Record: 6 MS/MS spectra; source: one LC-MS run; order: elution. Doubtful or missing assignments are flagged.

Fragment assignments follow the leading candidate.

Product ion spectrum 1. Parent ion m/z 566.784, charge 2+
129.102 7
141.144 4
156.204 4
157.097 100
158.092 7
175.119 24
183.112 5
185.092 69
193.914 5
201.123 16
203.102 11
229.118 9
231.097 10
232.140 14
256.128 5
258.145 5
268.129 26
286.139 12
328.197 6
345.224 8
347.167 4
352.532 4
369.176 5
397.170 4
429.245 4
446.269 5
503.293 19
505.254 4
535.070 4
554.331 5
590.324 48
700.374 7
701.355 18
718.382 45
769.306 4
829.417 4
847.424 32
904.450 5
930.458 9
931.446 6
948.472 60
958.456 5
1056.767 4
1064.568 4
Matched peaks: 157.097: a2 | 185.092: b2 | 948.472: y9 | 590.324: y6 | 718.382: y7 | 847.424: y8 | 268.129: b3-18 | 175.119: y1 | 503.293: y5 | 701.355: y7-17 | 286.139: b3 | 203.102: int. TE-28 | 231.097: int. TE | 930.458: y9-18 | 345.224: y3 | 158.092: y1-17 | 700.374: y7-18 | 931.446: y9-17 | 328.197: y3-17 | 258.145: a3 | 446.269: y4 | 397.170: b4-18 | 829.417: y8-18 | 429.245: y4-17
Possible peptides:
* (+26.02)-SATEQSGTGIR (0.65)

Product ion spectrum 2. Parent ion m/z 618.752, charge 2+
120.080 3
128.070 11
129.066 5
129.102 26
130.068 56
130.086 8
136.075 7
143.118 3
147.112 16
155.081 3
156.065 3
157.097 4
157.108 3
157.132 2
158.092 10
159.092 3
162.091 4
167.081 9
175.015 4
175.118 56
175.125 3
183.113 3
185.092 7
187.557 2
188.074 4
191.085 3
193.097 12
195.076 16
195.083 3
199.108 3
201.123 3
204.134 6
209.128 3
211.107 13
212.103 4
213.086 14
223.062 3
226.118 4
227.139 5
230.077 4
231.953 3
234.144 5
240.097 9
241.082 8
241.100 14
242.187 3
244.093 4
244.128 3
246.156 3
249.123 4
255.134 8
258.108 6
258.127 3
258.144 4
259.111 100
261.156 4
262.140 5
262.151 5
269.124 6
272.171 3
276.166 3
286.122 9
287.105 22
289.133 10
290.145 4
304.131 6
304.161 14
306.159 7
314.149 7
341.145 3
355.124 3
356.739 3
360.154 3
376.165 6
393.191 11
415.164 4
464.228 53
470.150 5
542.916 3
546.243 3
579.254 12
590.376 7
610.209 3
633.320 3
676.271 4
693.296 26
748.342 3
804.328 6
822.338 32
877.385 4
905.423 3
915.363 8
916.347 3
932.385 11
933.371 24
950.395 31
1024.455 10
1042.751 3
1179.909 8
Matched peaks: 259.111: a2 | 175.118: y1 | 464.228: y4 | 822.338: y7 | 950.395: y8 | 693.296: y6 | 933.371: y8-17 | 287.105: b2 | 579.254: y5 | 128.070: a1 | 393.191: y3 | 932.385: y8-18 | 158.092: y1-17 | 289.133: y2-17 | 240.097: int. QE-18 | 306.159: y2 | 258.108: int. QE | 376.165: y3-17 | 804.328: y7-18 | 244.093: int. EN | 676.271: y6-17 | 230.077: int. ND | 415.164: b3 | 156.065: b1 | 157.108: y1-18
Possible peptides:
* (+26.02)-EMQENDASMR (0.90)

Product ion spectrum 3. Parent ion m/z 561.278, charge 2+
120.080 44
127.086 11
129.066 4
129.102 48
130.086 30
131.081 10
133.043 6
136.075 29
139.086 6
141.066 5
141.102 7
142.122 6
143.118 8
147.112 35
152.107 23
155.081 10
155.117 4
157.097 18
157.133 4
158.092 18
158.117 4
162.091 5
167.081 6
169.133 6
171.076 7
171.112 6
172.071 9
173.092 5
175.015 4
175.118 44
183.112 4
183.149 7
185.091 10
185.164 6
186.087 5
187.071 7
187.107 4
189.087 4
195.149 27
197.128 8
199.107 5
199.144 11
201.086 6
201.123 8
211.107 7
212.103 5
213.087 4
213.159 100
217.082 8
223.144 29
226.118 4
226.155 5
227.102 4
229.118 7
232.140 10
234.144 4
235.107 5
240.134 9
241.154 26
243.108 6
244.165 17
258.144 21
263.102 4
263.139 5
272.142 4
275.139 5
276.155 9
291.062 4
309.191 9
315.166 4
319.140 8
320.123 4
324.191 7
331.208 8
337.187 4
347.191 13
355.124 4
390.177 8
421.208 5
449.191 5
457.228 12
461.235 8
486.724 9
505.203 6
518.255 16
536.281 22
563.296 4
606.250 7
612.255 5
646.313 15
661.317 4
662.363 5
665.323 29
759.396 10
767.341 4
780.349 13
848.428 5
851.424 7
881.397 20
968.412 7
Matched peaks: 213.159: a2 | 129.102: y1-18 | 120.080: imm F | 147.112: y1 | 130.086: y1-17 | 665.323: y6 | 223.144: b2-18 | 241.154: b2 | 258.144: y2-18 | 881.397: y8 | 518.255: y5 | 347.191: y3 | 780.349: y7 | 457.228: b4 | 276.155: y2 | 319.140: int. FGN | 461.235: y4 | 390.177: int. FGNA | 324.191: b3-18 | 243.108: int. GNA | 320.123: int. DFG | 661.317: b6
Possible peptides:
* (+26.02)-LTTDFGNAEK (0.90)

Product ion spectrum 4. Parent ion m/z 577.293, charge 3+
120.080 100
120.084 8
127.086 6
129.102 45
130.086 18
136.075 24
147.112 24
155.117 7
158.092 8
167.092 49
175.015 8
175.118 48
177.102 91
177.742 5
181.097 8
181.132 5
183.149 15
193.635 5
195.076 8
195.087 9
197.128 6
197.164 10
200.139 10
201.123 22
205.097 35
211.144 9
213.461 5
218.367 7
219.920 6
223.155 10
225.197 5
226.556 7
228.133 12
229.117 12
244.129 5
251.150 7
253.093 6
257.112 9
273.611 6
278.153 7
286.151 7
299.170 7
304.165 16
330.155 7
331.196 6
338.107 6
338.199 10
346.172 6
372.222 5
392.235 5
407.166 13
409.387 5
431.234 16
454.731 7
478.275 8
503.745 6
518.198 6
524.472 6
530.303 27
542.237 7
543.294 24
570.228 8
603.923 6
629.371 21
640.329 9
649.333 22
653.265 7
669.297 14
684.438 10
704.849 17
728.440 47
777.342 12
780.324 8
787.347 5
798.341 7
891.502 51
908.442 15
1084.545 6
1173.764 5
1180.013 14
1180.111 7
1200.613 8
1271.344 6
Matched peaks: 120.080: imm F | 177.102: a2 | 891.502: y8 | 175.118: y1 | 728.440: y7 | 205.097: b2 | 530.303: y5 | 136.075: imm Y | 543.294: y9^2 | 649.333: y11^2 | 201.123: int. VE-28 | 629.371: y6 | 704.849: y12-18^2 | 431.234: y4 | 304.165: b3 | 669.297: int. PDH(+57.02)YV | 407.166: int. PDH(+57.02) | 229.117: int. VE | 228.133: int. VGA | 640.329: y11-18^2 | 158.092: y1-17 | 1200.613: y10 | 570.228: int. PDH(+57.02)Y | 286.151: b3-18
Possible peptides:
* GFVEPDH(+57.02)YVVVGAQR (0.75)

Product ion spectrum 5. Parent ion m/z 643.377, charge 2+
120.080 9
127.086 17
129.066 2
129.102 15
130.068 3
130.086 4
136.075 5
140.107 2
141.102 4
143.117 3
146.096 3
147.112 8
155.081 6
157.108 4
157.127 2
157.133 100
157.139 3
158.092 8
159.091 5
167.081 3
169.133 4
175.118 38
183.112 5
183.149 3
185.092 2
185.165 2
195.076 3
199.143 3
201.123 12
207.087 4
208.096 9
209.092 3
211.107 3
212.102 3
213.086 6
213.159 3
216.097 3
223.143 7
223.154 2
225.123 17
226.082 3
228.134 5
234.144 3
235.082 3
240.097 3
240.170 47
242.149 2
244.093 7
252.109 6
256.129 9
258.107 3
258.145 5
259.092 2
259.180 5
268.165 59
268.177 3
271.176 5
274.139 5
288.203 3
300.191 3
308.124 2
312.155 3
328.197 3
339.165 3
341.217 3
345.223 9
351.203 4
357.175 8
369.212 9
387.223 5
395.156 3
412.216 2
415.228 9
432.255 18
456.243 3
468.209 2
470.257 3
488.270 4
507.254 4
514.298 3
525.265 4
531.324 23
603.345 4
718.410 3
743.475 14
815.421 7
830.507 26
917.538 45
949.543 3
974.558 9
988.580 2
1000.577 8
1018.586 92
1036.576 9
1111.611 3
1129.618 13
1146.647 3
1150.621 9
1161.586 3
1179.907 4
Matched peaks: 1018.586: y10 | 268.165: b2 | 240.170: a2 | 917.538: y9 | 175.118: y1 | 830.507: y8 | 531.324: y5 | 432.255: y4 | 743.475: y7 | 1129.618: y11-17 | 345.223: y3 | 369.212: b3 | 415.228: y4-17 | 256.129: int. SSV-18 | 1000.577: y10-18 | 158.092: y1-17 | 271.176: y2-17 | 258.145: int. SGL | 274.139: int. SSV | 387.223: int. SSVL | 525.265: b5-18 | 157.108: y1-18 | 351.203: b3-18 | 300.191: int. SVL | 288.203: y2 | 341.217: a3 | 1146.647: y11 | 514.298: y5-17 | 213.159: int. VL | 456.243: b4 | 328.197: y3-17 | 140.107: b1 | 185.165: int. VL-28
Possible peptides:
* (+26.02)-LQTSSVLVSGLR (0.85)

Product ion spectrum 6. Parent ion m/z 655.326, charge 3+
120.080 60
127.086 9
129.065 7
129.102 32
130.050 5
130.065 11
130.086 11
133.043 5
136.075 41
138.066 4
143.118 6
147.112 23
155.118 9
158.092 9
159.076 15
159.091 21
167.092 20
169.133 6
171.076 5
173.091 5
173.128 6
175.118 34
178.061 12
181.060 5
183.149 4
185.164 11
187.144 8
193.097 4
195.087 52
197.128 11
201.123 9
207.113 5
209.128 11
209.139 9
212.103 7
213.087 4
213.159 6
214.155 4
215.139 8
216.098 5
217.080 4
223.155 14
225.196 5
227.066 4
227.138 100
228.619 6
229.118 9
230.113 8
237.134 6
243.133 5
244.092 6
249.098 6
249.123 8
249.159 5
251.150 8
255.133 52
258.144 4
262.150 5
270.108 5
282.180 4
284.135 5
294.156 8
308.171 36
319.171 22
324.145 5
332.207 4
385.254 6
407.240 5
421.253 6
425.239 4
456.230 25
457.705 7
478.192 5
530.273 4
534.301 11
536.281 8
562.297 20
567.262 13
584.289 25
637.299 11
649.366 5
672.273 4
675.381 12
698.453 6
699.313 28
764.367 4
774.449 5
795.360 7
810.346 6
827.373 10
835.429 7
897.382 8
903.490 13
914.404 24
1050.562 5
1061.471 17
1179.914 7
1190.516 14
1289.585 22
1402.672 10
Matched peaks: 227.138: a2 | 120.080: imm F | 255.133: b2 | 195.087: int. GH | 308.171: int. IGH | 175.118: y1 | 699.313: y6 | 584.289: y5 | 456.230: y4 | 914.404: y8 | 319.171: y3 | 1289.585: y11 | 167.092: int. GH-28 | 562.297: b5 | 1061.471: y9 | 223.155: int. HI-28 | 1190.516: y10 | 903.490: b8 | 567.262: y5-17 | 675.381: b6 | 185.164: int. IV-28 | 534.301: a5 | 827.373: y7 | 1402.672: y12 | 158.092: y1-17 | 229.118: int. VE | 201.123: int. VE-28 | 897.382: y8-17 | 251.150: int. HI | 457.705: y8^2 | 228.619: y4^2 | 810.346: y7-17 | 244.092: int. QD | 421.253: int. LIGH | 213.159: int. IV | 284.135: y5-17^2 | 262.150: y2 | 774.449: b7 | 1050.562: b9 | 478.192: int. FSQD | 216.098: int. SQ | 407.240: int. GHIV | 425.239: b4
Possible peptides:
* (+26.02)-DLIGHIVEFSQDQHGSR (0.85)

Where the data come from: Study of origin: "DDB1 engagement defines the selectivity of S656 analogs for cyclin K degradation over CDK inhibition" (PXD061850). Organism: Homo sapiens. Sample details: strain: OCI-AML5; material: cells. Protease: trypsin. How were the spectra acquired? On Q Exactive HF, using HCD.